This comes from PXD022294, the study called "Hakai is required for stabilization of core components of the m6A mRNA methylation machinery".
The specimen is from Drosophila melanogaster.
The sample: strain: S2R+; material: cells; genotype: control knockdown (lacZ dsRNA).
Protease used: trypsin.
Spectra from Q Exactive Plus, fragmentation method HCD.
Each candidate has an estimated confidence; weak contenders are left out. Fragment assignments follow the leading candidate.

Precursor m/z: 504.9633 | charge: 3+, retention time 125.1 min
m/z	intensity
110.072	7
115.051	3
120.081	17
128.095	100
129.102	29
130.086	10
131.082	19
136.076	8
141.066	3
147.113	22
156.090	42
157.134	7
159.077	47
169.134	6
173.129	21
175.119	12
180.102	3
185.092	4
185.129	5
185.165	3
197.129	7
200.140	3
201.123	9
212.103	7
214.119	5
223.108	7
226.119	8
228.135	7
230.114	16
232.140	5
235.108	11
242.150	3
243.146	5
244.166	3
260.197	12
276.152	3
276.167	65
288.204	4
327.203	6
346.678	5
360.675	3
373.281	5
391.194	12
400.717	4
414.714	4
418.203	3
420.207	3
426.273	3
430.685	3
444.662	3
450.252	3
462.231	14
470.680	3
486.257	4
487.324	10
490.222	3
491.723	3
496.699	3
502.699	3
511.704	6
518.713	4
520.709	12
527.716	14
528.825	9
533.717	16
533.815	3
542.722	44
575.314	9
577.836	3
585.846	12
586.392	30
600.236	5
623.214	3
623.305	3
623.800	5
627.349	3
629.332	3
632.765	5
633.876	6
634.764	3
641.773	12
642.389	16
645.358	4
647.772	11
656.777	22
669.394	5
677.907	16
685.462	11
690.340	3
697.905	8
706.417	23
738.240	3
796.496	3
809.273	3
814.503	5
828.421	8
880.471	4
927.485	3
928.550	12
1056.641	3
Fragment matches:
159.077 b2
586.392 y5
129.102 y1-H2O
706.417 y13++
147.113 y1
131.082 a2
677.907 y12++
642.389 y11++
230.114 b3
585.846 y10++
928.550 y8
260.197 y2
685.462 y6
130.086 y1-NH3
487.324 y4
528.825 y9++
697.905 y13-NH3++
828.421 b8
212.103 b3-H2O
327.203 internal-VNL
633.876 y11-NH3++
814.503 y7
373.281 y3
669.394 y12-NH3++
414.714 b8++
1056.641 y9
141.066 b2-H2O
927.485 b9
426.273 internal-VVNL
242.150 internal-GAL
627.349 b12++
244.166 y4++
796.496 y7-H2O
Peptide call: TGALNKNEVVNLLK
Match probability: 99%
Monoisotopic mass: 1511.8671 Da
Error: +0.6 ppm
Precursor neutral mass: 1511.868 Da
Stretches of unproven order: none